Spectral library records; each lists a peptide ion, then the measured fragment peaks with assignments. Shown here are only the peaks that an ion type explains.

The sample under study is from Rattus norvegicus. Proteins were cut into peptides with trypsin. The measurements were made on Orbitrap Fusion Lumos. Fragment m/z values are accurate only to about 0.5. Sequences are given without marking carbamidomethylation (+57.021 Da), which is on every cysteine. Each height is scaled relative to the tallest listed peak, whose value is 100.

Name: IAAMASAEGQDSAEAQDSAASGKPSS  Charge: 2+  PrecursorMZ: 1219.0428
* mz 562.4; intensity 43; ion y6
* mz 633.4; intensity 35; ion y7
* mz 745.5; intensity 31; ion b8
* mz 791.5; intensity 31; ion y9
* mz 906.5; intensity 55; ion y10
* mz 930.6; intensity 28; ion b10
* mz 1034.6; intensity 45; ion y11
* mz 1045.6; intensity 41; ion b11
* mz 1105.6; intensity 100; ion y12
* mz 1106.6; intensity 36; ion y12 isotope
* mz 1127.2; intensity 34; ion y24^2+
* mz 1166.8; intensity 37; ion b25^2+
* mz 1185.6; intensity 62; ion b13-18
* mz 1234.7; intensity 45; ion y13
* mz 1305.7; intensity 43; ion y14
* mz 1332.7; intensity 70; ion b14
* mz 1333.7; intensity 30; ion b14 isotope
* mz 1392.8; intensity 64; ion y15
* mz 1403.7; intensity 48; ion b15
* mz 1404.7; intensity 28; ion b15 isotope
* mz 1507.8; intensity 62; ion y16
* mz 1508.8; intensity 31; ion y16 isotope
* mz 1531.7; intensity 46; ion b16
* mz 1532.8; intensity 29; ion b16 isotope
* mz 1646.8; intensity 33; ion b17
* mz 1692.8; intensity 96; ion y18
* mz 1693.8; intensity 56; ion y18 isotope
* mz 1804.9; intensity 47; ion b19
* mz 1821.9; intensity 40; ion y19
* mz 1875.9; intensity 73; ion b20
* mz 1876.9; intensity 51; ion b20 isotope
* mz 1963.0; intensity 35; ion b21
* mz 1979.9; intensity 27; ion y21
Posterior probability: 99%

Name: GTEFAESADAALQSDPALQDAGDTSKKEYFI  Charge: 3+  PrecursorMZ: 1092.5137
* mz 892.3; intensity 95; ion y16^2+
* mz 908.4; intensity 16; ion b9
* mz 914.6; intensity 23; ion y7
* mz 915.6; intensity 16; ion y7 isotope
* mz 949.8; intensity 61; ion y17^2+
* mz 979.5; intensity 30; ion b10
* mz 993.3; intensity 95; ion y18^2+
* mz 1015.5; intensity 20; ion y8
* mz 1032.5; intensity 17; ion b11-18
* mz 1040.0; intensity 16; ion y29^3+
* mz 1057.0; intensity 42; ion y19^2+
* mz 1113.8; intensity 86; ion y20^2+
* mz 1149.4; intensity 96; ion y21^2+
* mz 1163.6; intensity 22; ion b12
* mz 1164.6; intensity 20; ion b12 isotope
* mz 1184.9; intensity 70; ion y22^2+
* mz 1242.5; intensity 100; ion y23^2+
* mz 1278.0; intensity 72; ion y24^2+
* mz 1291.7; intensity 24; ion b13
* mz 1292.6; intensity 16; ion b13 isotope
* mz 1321.4; intensity 84; ion y25^2+
* mz 1378.7; intensity 19; ion b14
* mz 1386.0; intensity 67; ion y26^2+
* mz 1421.2; intensity 14; ion y27^2+
* mz 1493.8; intensity 21; ion b15
* mz 1494.8; intensity 32; ion y28^2+
* mz 1499.5; intensity 18; ion b29^2+
Posterior probability: 99%